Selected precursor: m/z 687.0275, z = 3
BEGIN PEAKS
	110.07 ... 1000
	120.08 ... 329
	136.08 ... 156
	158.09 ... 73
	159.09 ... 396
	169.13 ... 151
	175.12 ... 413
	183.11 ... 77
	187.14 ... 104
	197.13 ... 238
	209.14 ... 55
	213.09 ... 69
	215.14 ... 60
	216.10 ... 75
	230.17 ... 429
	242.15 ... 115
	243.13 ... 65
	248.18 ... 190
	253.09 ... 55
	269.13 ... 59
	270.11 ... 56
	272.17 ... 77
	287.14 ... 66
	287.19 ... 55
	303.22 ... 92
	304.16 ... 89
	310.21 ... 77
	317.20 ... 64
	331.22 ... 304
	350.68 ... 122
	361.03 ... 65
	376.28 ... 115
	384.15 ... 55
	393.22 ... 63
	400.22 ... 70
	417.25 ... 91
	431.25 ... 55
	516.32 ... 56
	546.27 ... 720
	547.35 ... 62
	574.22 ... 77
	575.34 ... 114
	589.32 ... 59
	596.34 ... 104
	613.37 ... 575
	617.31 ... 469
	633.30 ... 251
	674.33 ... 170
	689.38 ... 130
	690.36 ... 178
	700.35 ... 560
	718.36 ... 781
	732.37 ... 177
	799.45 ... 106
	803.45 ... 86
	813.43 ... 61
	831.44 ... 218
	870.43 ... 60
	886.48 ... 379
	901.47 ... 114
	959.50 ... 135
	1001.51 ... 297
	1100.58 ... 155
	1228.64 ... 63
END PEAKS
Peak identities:
175.12 → y1+
304.16 → y2+
417.25 → y3+
516.32 → y4+
613.37 → y5+
799.45 → y6+
886.48 → y7+
1001.51 → y8+
1100.58 → y9+
1228.64 → y10+
317.20 → b1+
431.25 → b3+
546.27 → b4+
617.31 → b5+
718.36 → b6+
831.44 → b7+
959.50 → b8+
158.09 → y1-NH3+
287.14 → y2-NH3+
596.34 → y5-NH3+
700.35 → b6-H2O+
813.43 → b7-H2O+
589.32 → a5+
690.36 → a6+
803.45 → a7+
169.13 → internal-PV-CO
187.14 → internal-TL-CO
197.13 → internal-PV
215.14 → internal-TL
242.15 → internal-LQ
243.13 → internal-IE
310.21 → internal-PVI
159.09 → imm. W
230.17 → cleaved tag
Ranked matches:
* [TMT6plex]-SGGN[Deamidated]ATLQVDSWPVIER: confident
PTMs: a TMT 6/10/11-plex tag on the N-terminus and deamidation on N4
Molecular formula: C87[13C]4H144N23[15N]O30
Intensity explained: 64%
From protein: Neurexin-1 (Nrxn1, Q9CS84)
Protein positions: 1227-1243
Species: Mus musculus
Stretches of unproven order: none

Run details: organism=Mus musculus.